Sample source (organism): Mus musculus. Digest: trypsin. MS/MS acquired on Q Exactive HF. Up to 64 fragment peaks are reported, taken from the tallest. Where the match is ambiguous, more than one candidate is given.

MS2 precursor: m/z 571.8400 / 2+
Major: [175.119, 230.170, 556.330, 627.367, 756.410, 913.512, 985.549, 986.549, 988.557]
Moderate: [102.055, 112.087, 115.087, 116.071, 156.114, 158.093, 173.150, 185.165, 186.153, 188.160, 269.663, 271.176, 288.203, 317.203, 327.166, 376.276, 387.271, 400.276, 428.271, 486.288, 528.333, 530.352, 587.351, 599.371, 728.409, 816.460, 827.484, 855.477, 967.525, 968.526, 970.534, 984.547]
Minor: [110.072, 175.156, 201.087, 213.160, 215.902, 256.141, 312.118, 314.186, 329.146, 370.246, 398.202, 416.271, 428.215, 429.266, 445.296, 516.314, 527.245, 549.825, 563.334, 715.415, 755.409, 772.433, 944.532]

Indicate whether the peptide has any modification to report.
Yes, namely a TMT 6/10/11-plex tag on the N-terminus.

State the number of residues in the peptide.
It has 8 residues.

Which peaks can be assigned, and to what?
m/z 175.119: y1 +R
m/z 288.203: y2 +L
m/z 387.271: y3 +V
m/z 516.314: y4 +E
m/z 587.351: y5 +A
m/z 715.415: y6 +Q
m/z 816.460: y7 +T
m/z 428.271: b2 +(tmt)-PT
m/z 556.330: b3 +Q
m/z 627.367: b4 +A
m/z 756.410: b5 +E
m/z 855.477: b6 +V
m/z 158.093: y1-NH3
m/z 271.176: y2-NH3
m/z 370.246: y3-NH3
m/z 400.276: a2
m/z 528.333: a3
m/z 599.371: a4
m/z 728.409: a5
m/z 827.484: a6
m/z 185.165: internal-VL-CO
m/z 201.087: internal-AE
m/z 213.160: internal-VL
m/z 329.146: internal-QAE
m/z 428.215: internal-QAEV
m/z 102.055: immonium E
m/z 112.087: immonium R-NH3
m/z 230.170: intact tag

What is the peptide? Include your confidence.
(tmt)-PTQAEVLR (secure, 99%)

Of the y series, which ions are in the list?
y1, y2, y3, y4, y5, y6 and y7.

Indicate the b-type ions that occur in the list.
b2, b3, b4, b5 and b6.